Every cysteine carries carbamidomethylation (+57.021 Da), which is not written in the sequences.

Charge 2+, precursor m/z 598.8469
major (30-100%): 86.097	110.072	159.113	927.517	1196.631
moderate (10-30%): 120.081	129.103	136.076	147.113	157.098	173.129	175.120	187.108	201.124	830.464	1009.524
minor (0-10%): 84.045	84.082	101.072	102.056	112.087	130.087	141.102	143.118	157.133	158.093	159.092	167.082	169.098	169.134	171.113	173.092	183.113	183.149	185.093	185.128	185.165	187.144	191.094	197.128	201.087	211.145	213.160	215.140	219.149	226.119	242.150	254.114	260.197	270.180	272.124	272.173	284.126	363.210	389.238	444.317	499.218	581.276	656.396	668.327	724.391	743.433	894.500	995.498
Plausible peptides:
  VGLPSSPDALLK [99%]
Share of listed intensity explained: 39%
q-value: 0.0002
Order not fixed by the main ion series: V1-G2, P7-D8, A9-L10
Annotated peaks: {"84.082": "Imm-K-NH3", "86.097": "Imm-L/I", "129.103": "a2", "130.087": "y1-NH3", "147.113": "y1", "157.098": "b2", "254.114": "int(PSS-H2O)", "260.197": "y2", "270.180": "b3", "272.124": "int(PSS)", "284.126": "int(PDA)", "363.210": "y7-H2O 2+", "444.317": "y4", "656.396": "y6", "743.433": "y7", "830.464": "y8", "927.517": "y9"}

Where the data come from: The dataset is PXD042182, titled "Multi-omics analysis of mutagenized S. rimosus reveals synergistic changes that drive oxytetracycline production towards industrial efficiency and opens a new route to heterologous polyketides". In terms of species, the sample is from Streptomyces rimosus subsp. rimosus. Recorded for this sample: material: cells. Proteins were subjected to digestion with trypsin. Recorded on Q Exactive HF. Charge deconvolution was applied to those fragments whose charge was readable.